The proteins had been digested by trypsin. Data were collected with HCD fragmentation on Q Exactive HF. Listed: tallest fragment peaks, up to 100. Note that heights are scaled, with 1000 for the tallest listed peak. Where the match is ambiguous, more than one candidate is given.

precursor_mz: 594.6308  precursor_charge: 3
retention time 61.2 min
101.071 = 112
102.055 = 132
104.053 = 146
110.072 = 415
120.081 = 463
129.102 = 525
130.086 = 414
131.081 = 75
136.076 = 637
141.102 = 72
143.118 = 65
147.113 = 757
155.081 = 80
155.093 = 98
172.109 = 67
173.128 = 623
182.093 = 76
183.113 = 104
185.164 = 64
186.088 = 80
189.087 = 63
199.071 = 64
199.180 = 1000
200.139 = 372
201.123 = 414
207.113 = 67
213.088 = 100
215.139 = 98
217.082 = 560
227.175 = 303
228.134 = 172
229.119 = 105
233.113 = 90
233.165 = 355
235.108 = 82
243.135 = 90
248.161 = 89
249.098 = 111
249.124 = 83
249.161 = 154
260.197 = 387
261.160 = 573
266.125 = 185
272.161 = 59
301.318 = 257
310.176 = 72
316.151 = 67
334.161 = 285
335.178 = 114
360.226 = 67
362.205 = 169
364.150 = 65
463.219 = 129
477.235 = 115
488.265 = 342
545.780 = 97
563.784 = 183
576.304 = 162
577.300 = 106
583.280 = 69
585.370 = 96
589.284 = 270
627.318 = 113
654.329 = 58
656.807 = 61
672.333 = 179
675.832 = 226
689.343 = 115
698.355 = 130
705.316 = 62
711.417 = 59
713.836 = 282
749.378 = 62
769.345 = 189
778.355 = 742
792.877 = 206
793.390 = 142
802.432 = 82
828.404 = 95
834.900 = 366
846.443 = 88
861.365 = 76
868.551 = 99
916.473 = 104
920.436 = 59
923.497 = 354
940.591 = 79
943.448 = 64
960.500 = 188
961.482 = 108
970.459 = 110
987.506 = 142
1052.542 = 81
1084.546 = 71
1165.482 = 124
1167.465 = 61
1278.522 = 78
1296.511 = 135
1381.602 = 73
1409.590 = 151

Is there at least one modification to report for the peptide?
None to report.

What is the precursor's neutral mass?
Taking the proton mass 1.00728 off the m/z and then multiplying by 3 gives 1780.871 Da.

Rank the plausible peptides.
LLENADDREATYMLK
Posterior probability: 0.99

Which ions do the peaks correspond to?
y1: 147.113
y2: 260.197
y9²⁺: 563.784
y11²⁺: 656.807
y12²⁺: 713.836
y13²⁺: 778.355
y14²⁺: 834.900
b2: 227.175
y1-H2O: 129.102
y1-NH3: 130.086
y12-NH3²⁺: 705.316
y13-H2O²⁺: 769.345
a2: 199.180
imm. E: 102.055
imm. M: 104.053
imm. Y: 136.076

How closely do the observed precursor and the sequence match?
Calculated m/z 594.6295 implies an error of +2.3 ppm.